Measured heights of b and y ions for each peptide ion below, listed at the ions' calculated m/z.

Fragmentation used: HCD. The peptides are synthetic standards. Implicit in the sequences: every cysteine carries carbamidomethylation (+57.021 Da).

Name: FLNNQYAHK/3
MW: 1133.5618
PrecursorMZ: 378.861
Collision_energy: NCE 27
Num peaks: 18
142.589 1 y2 2+
147.113 40 y1
178.108 3 y3 2+
259.640 7 y4 2+
261.160 56 b2
284.172 78 y2
323.669 3 y5 2+
355.209 93 y3
375.203 29 b3
380.690 31 y6 2+
437.712 100 y7 2+
489.246 18 b4
494.254 66 y8 2+
518.272 83 y4
617.304 9 b5
646.331 24 y5
760.374 37 y6
874.417 19 y7

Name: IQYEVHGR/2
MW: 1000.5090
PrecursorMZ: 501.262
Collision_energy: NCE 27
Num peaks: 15
175.119 1 y1
232.140 6 y2
234.638 1 y4 2+
242.150 37 b2
369.199 10 y3
380.690 8 y6 2+
405.213 4 b3
444.720 13 y7 2+
468.268 10 y4
534.256 2 b4
597.310 17 y5
633.324 1 b5
760.374 100 y6
770.383 2 b6
888.432 9 y7

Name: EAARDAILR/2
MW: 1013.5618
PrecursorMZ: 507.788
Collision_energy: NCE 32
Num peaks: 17
175.119 100 y1
201.087 10 b2
272.124 2 b3
272.130 2 b5 2+
288.203 13 y2
307.648 2 b6 2+
372.230 2 y6 2+
401.287 11 y3
407.748 7 y7 2+
428.225 7 b4
443.267 60 y8 2+
472.324 47 y4
543.252 34 b5
587.351 40 y5
614.289 18 b6
727.373 50 b7
840.457 45 b8

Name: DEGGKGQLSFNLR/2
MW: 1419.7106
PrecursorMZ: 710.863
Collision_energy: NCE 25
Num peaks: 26
175.119 13 y1
245.077 7 b2
288.203 4 y2
302.098 4 b3
359.120 11 b4
402.246 7 y3
487.215 14 b5
531.806 25 y9 2+
544.236 8 b6
549.314 10 y4
560.317 18 y10 2+
567.265 2 b11 2+
588.828 92 y11 2+
636.346 36 y5
653.349 100 y12 2+
672.295 13 b7
749.430 28 y6
785.379 13 b8
872.411 3 b9
877.489 16 y7
934.510 83 y8
1019.479 4 b10
1062.605 3 y9
1133.522 2 b11
1176.648 5 y11
1246.606 3 b12

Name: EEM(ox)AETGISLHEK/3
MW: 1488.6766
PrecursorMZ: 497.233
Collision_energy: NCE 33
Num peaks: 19
147.113 8 y1
207.111 4 y3 2+
259.092 2 b2
263.653 2 y4 2+
276.155 13 y2
307.169 16 y5 2+
363.711 6 y6 2+
392.222 9 y7 2+
406.128 4 b3
413.214 37 y3
442.745 15 y8 2+
507.267 4 y9 2+
526.298 18 y4
542.785 6 y10 2+
613.330 100 y5
726.414 11 y6
783.436 28 y7
884.484 22 y8
1013.526 4 y9

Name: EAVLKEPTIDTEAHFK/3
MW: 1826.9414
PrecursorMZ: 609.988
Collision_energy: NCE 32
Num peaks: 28
147.113 13 y1
201.087 35 b2
251.642 3 y4 2+
294.181 22 y2
300.155 14 b3
366.687 12 y6 2+
413.239 6 b4
424.201 8 y7 2+
431.240 22 y3
480.743 4 y8 2+
502.277 29 y4
531.267 2 y9 2+
541.334 6 b5
579.793 13 y10 2+
631.320 23 y5
670.377 10 b6
699.362 4 b13 2+
708.362 18 y12 2+
732.367 46 y6
764.904 16 y13 2+
814.438 9 y14 2+
847.394 100 y7
849.957 3 y15 2+
868.477 13 b8
960.479 25 y8
1061.526 7 y9
1158.579 33 y10
1287.622 8 y11